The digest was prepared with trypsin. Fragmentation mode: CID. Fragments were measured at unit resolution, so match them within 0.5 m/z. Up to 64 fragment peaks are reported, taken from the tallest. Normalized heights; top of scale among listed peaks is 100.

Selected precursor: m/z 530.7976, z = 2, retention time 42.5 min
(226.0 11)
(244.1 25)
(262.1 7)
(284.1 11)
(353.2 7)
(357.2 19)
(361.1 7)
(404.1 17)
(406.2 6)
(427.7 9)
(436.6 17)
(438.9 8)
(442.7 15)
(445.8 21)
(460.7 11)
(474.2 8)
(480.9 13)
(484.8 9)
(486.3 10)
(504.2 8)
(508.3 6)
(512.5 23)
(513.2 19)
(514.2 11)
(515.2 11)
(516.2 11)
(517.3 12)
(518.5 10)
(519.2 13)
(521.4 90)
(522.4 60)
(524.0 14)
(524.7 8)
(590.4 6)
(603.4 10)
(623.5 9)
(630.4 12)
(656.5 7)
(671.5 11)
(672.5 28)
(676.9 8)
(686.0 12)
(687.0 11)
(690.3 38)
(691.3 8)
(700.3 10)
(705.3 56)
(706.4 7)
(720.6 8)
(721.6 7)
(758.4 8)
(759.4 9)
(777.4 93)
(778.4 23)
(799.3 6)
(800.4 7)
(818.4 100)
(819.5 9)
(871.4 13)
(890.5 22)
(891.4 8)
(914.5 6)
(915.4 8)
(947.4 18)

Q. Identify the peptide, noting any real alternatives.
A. LGISSEIVDK 99%

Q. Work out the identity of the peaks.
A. y2-H2O+ 244.1, y2+ 262.1, b3+ 284.1, b4-H2O+ 353.2, y3+ 361.1, y8++ 445.8, y4+ 474.2, precursor-H2O++ 521.4, y5+ 603.4, y6+ 690.3, y6+ isotope 691.3, b7+ 700.3, y7+ 777.4, y7+ isotope 778.4, b8+ 799.3, y8+ 890.5, y8+ isotope 891.4, b9+ 914.5, y9+ 947.4

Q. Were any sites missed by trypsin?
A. The peptide contains none.

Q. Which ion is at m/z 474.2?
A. Ion y4+ is the peak at m/z 474.2: the last 4 residues (IVDK), charge 1+.

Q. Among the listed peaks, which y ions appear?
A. y2, y3, y4, y5, y6, y7, y8 and y9.